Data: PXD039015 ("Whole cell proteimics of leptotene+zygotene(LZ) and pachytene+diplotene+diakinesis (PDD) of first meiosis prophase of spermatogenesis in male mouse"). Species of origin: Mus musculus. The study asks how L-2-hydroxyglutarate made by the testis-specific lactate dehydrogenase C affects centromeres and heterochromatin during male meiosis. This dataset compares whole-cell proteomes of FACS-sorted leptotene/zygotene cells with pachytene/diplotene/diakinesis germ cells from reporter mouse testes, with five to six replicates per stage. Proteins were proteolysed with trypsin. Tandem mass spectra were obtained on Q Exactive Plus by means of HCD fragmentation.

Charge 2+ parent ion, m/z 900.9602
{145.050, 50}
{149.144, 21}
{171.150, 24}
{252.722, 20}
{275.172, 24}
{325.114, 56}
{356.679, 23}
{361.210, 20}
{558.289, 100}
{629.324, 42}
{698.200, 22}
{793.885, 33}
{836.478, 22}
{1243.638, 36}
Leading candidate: VVQSATQDQSKAPGEQK
Certainty: 0.60
Precursor neutral mass: 1799.906 Da
Assignments:
171.150 a2
275.172 y2
558.289 y5
629.324 y6
1243.638 b12